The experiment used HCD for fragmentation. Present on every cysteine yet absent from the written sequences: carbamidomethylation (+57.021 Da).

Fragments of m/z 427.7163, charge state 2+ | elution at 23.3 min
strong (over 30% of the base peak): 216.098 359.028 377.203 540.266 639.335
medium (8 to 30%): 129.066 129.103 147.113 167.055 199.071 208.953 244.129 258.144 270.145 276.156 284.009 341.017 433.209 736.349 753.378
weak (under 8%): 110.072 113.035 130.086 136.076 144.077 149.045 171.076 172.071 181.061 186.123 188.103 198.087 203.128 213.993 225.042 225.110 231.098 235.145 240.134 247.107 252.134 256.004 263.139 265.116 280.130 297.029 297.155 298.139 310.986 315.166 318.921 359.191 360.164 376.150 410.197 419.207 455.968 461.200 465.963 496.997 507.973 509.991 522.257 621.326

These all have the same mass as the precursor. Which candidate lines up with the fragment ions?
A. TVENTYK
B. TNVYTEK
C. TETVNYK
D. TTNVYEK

Candidate B. b and y ion matches: 3 for A, 8 for B, 3 for C and 3 for D.

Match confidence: 99%
Matched peaks: 129.10 is y1-18 | 130.09 is y1-17 | 136.08 is imm(Y) | 147.11 is y1 | 188.10 is a2 | 198.09 is b2-18 | 199.07 is b2-17 | 216.10 is b2 | 231.10 is int TE | 235.15 is int VY-28 | 247.11 is int YT-18 | 258.14 is y2-18 | 263.14 is int VY | 265.12 is int YT | 276.16 is y2 | 297.16 is b3-18 | 298.14 is b3-17 | 315.17 is b3 | 359.19 is y3-18 | 377.20 is y3 | 419.21 is p-17^2+ | 461.20 is b4-17 | 522.26 is y4-18 | 540.27 is y4 | 621.33 is y5-18 | 639.34 is y5 | 736.35 is y6-17 | 753.38 is y6